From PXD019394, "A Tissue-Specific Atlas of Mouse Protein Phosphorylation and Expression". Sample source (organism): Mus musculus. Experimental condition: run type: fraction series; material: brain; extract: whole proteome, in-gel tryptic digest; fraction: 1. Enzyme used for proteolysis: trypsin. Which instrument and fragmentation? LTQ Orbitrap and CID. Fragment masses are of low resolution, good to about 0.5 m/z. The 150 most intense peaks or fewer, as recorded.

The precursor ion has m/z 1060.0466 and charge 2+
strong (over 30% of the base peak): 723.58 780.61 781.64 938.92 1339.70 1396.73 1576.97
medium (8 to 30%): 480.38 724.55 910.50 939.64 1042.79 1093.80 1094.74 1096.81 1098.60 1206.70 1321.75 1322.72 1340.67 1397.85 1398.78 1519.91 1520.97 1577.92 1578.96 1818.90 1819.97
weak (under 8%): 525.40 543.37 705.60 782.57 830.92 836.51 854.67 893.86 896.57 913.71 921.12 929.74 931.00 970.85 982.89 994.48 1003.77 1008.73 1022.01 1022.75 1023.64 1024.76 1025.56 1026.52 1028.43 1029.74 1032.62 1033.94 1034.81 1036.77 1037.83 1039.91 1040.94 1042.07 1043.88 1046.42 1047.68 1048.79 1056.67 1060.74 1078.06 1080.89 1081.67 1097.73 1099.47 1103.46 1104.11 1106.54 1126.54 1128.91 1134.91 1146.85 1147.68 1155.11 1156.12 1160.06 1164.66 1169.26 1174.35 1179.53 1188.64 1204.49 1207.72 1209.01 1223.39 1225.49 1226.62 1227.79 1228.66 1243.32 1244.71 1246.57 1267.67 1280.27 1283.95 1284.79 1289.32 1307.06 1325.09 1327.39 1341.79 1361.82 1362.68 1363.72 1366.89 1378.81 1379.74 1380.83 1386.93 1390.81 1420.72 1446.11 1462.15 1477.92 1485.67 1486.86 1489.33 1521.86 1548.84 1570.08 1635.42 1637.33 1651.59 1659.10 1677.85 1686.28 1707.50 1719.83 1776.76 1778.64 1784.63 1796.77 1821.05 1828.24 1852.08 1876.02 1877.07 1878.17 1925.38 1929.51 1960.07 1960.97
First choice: NEPTTPSWLAEIPPWVPK[+57.0215] (35%); NEPTTPSWLAE[+57.0215]IPPWVPK (20%)
Precursor neutral mass: 2118.079 Da
Fragment assignments, taking the likeliest candidate: 525.40 is b5-H2O | 543.37 is b5 | 780.61 is y6 | 781.64 is y6 M+1 | 896.57 is b8-NH3 | 938.92 is y16 2+ | 1022.75 is y8 | 1023.64 is y8 M+1 | 1093.80 is y9 | 1206.70 is y10 | 1207.72 is y10 M+1 | 1226.62 is b11 | 1227.79 is b11 M+1 | 1321.75 is b12-H2O | 1322.72 is b12-NH3 | 1339.70 is b12 | 1340.67 is b12 M+1 | 1576.97 is y13 | 1577.92 is y13 M+1 | 1719.83 is b15 | 1818.90 is b16 | 1819.97 is b16 M+1 | 1876.02 is y16 | 1877.07 is y16 M+1